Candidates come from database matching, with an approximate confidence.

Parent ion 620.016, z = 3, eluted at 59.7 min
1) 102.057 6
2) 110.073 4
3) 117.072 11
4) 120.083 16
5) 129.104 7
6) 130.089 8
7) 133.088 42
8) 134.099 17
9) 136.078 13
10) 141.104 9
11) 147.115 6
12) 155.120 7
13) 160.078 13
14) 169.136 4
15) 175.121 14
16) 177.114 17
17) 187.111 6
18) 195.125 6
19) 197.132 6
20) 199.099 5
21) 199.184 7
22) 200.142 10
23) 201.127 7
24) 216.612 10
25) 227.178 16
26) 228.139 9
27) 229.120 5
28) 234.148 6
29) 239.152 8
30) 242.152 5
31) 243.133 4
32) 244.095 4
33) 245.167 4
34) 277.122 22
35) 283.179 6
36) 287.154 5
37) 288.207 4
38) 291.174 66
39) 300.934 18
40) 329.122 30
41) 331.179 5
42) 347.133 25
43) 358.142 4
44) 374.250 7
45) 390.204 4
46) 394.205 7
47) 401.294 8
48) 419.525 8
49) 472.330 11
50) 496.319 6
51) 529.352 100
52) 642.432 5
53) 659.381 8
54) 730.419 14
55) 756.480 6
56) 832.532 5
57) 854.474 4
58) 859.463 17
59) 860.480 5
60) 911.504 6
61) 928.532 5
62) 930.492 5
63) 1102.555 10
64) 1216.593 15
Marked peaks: y1 +R (175.121); y2 +L (288.207); y3 +L (401.294); y4 +A (472.330); y5 +G (529.352); y6 +I (642.432); y7 +N (756.480); y9 +GD (928.532); b1 +(+26)-K (155.120); b4 +LLD (496.319); b5 +Y (659.381); b6 +A (730.419); b7 +E (859.463); b10 +AGD (1102.555); b11 +N (1216.593); y8-NH3 (854.474); y9-NH3 (911.504); internal IGA (242.152); internal AGD (244.095); internal AGDN (358.142); imm. E (102.057); imm. Y (136.078)
Candidate peptides:
* (+26)-KLLDYAEAGDNIGALLR (tentative, 55%)
Neutral mass: 1857.026 Da

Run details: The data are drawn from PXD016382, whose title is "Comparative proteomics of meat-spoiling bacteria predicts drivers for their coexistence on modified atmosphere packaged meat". Experimental condition: material: bacterial cells; medium: meat simulation medium; time: exponential growth phase. Digestion: trypsin. Instrument and fragmentation method: Q Exactive HF-X, HCD.